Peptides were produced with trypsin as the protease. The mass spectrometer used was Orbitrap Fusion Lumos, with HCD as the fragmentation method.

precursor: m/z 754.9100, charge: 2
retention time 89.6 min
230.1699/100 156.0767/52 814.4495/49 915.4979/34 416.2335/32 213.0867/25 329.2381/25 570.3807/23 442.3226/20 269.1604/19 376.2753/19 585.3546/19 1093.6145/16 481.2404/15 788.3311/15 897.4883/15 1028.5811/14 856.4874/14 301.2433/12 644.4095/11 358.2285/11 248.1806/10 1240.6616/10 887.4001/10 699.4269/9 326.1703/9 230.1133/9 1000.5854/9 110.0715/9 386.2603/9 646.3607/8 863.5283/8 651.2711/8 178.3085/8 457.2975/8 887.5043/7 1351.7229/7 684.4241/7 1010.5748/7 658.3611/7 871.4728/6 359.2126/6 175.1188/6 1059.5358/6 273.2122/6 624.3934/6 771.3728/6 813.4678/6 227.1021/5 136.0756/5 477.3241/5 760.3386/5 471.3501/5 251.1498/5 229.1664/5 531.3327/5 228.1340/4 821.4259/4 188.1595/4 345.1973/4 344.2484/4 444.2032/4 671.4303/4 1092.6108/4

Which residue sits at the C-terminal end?
Histidine [H].

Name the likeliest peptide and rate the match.
(tmt)-VLQEDTLPDLH (confidence 99%)

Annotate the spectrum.
* 110.0715 = Imm-H
* 156.0767 = y1
* 230.1699 = intact tag
* 251.1498 = y2-H2O
* 269.1604 = y2
* 301.2433 = a1
* 326.1703 = internal LPD
* 329.2381 = b1
* 442.3226 = b2
* 481.2404 = y4
* 570.3807 = b3
* 671.4303 = a4
* 699.4269 = b4
* 814.4495 = b5
* 887.5043 = a6
* 897.4883 = b6-H2O
* 915.4979 = b6
* 1000.5854 = a7
* 1010.5748 = b7-H2O
* 1028.5811 = b7
* 1240.6616 = b9